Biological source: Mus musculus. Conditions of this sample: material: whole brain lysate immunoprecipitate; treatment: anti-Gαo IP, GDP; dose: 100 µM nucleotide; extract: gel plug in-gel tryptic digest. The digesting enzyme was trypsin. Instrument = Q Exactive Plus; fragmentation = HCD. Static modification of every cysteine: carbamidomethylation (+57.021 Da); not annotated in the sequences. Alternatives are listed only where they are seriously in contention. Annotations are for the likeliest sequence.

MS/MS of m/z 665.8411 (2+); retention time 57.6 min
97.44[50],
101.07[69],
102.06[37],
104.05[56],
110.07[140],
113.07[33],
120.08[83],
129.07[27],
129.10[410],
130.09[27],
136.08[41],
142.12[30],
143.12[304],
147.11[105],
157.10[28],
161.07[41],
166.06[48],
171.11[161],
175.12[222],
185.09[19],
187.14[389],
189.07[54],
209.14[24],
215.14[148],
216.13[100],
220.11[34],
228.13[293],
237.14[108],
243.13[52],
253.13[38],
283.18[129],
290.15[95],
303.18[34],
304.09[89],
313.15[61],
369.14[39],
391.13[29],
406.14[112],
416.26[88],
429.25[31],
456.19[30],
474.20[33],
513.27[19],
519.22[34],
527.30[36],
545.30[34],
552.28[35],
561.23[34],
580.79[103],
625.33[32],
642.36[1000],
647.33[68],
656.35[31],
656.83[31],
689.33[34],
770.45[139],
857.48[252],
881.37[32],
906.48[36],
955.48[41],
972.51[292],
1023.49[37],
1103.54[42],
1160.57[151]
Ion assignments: y5 (642.36), a2 (143.12), b3 (228.13), y8 (972.51), y7 (857.48), y1 (175.12), b2 (171.11), y10 (1160.57), int(EL-CO) (215.14), y6 (770.45), y10++ (580.79), int(SK) (216.13), int(GMD) (304.09), y3 (416.26), Q immonium (101.07), M immonium (104.05), int(GM) (189.07), int(EL) (243.13), y9 (1103.54), y8-NH3 (955.48), int(GM-CO) (161.07), E immonium (102.06), y9++ (552.28), b6 (561.23), y2 (303.18), b7 (689.33), y4 (545.30), b5 (474.20), y5-NH3 (625.33), y7++ (429.25), precursor-H2O++ (656.83), b5-H2O (456.19), int(GMDS) (391.13)
Best candidate: GLGMDSKPELQR [secure, 99%]
PTMs: none
Elemental formula: C55H95N17O19S
Precursor error: -2.6 ppm
Matched intensity: 63%
Protein: Actin-associated protein FAM107A (Fam107a, Q78TU8)
Position in protein: 58-69
Organism: Mus musculus
Measured neutral mass: 1329.668 Da
Residues the ladder does not order: G1-L2